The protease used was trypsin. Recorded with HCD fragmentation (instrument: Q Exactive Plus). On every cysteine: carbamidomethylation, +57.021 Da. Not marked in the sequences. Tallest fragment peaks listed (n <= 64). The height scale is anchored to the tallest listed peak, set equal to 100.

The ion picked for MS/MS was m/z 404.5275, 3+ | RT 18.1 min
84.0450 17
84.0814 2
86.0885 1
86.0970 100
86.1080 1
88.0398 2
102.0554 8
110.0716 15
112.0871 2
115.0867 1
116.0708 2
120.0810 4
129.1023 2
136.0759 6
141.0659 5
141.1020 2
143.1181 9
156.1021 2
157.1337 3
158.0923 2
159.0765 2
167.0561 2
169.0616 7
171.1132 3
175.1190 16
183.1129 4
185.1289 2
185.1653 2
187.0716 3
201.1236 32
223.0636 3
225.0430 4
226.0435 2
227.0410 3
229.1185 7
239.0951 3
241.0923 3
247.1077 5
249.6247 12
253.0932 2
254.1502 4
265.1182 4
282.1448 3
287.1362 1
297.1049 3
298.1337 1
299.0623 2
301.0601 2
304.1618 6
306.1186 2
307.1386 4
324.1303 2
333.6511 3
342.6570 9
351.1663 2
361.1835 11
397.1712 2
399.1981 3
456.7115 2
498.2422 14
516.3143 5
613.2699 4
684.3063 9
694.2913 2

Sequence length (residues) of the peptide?
The peptide has 11 residues.

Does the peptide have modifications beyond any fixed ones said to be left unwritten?
No modification to report.

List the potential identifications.
EGLDIADHGER [very strong]

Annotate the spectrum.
{"84.0450": "immonium E-H2O", "86.0970": "immonium L/I", "88.0398": "immonium D", "102.0554": "a1", "110.0716": "immonium H", "112.0871": "immonium R-NH3", "143.1181": "int GL-CO", "157.1337": "int IA-CO", "158.0923": "y1-NH3", "159.0765": "a2", "169.0616": "b2-H2O", "171.1132": "int GL", "175.1190": "y1", "185.1289": "int IA", "187.0716": "b2", "201.1236": "int LD-CO", "229.1185": "int LD", "249.6247": "y4++", "253.0932": "int DH", "282.1448": "b3-H2O", "287.1362": "y2-NH3", "298.1337": "y5-H2O++", "304.1618": "y2", "307.1386": "y5++", "324.1303": "int ADH", "333.6511": "y6-H2O++", "342.6570": "y6++", "361.1835": "y3", "397.1712": "b4-H2O", "399.1981": "y7++", "456.7115": "y8++", "498.2422": "y4", "613.2699": "y5", "684.3063": "y6"}

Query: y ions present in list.
y1, y2, y3, y4, y5, y6, y7 and y8.

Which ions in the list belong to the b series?
b2.

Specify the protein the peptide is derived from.
Ammonium transporter (amtB, A0A9W6LRR1, Methylocystis echinoides), residues 476 to 486.